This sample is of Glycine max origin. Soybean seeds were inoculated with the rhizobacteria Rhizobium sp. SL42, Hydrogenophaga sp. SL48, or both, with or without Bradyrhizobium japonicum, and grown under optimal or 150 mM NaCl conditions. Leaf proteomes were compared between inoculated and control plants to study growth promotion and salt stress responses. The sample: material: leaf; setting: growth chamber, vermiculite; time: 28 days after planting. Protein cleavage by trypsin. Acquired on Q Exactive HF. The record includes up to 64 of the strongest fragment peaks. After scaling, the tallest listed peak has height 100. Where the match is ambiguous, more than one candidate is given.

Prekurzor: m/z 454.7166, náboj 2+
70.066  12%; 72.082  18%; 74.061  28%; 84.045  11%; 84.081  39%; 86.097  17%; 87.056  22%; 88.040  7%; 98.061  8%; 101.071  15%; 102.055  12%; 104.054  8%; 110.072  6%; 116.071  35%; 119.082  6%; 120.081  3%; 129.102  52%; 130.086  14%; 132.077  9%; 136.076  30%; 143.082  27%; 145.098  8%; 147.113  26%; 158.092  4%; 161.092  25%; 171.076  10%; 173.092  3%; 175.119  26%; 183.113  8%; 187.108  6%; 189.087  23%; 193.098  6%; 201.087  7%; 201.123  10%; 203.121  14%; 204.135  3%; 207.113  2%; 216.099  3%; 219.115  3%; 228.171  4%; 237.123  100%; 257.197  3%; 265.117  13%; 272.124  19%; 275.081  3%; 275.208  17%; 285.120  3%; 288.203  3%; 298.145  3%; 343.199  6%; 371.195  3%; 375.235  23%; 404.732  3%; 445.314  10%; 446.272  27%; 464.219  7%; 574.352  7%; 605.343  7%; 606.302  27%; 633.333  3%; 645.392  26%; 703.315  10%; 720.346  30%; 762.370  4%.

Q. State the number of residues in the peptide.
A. Number of residues: 8.

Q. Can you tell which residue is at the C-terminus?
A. Arginine, i.e. R.

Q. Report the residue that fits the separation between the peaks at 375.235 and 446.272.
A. It works out to 71.037, which fits alanine (A) (residue mass 71.037).

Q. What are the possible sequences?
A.
1. STNC[+57.0215]ASIR [99%]

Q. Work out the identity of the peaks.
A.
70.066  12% unassigned; 72.082  18% unassigned; 74.061  28% immonium T; 84.045  11% unassigned; 84.081  39% unassigned; 86.097  17% immonium L/I; 87.056  22% immonium N; 88.040  7% unassigned; 98.061  8% unassigned; 101.071  15% unassigned; 102.055  12% unassigned; 104.054  8% unassigned; 110.072  6% unassigned; 116.071  35% unassigned; 119.082  6% unassigned; 120.081  3% unassigned; 129.102  52% unassigned; 130.086  14% unassigned; 132.077  9% unassigned; 136.076  30% unassigned; 143.082  27% unassigned; 145.098  8% unassigned; 147.113  26% unassigned; 158.092  4% y1-NH3; 161.092  25% a2; 171.076  10% b2-H2O; 173.092  3% unassigned; 175.119  26% y1; 183.113  8% unassigned; 187.108  6% unassigned; 189.087  23% b2; 193.098  6% unassigned; 201.087  7% unassigned; 201.123  10% unassigned; 203.121  14% unassigned; 204.135  3% unassigned; 207.113  2% unassigned; 216.099  3% unassigned; 219.115  3% unassigned; 228.171  4% unassigned; 237.123  100% unassigned; 257.197  3% unassigned; 265.117  13% unassigned; 272.124  19% unassigned; 275.081  3% unassigned; 275.208  17% unassigned; 285.120  3% b3-H2O; 288.203  3% y2; 298.145  3% unassigned; 343.199  6% unassigned; 371.195  3% unassigned; 375.235  23% y3; 404.732  3% unassigned; 445.314  10% unassigned; 446.272  27% y4; 464.219  7% unassigned; 574.352  7% unassigned; 605.343  7% unassigned; 606.302  27% y5; 633.333  3% unassigned; 645.392  26% unassigned; 703.315  10% y6-NH3; 720.346  30% y6; 762.370  4% unassigned.

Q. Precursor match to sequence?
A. +0.5 ppm, based on a calculated m/z of 454.7164.

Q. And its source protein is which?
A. Non-specific lipid-transfer protein (LOC100798112, C6SWY4), residues 109 to 116.

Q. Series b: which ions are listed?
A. b2.

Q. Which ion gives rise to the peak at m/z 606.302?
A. At m/z 606.302: y5, corresponding to the last 5 residues (CASIR), charge 1+.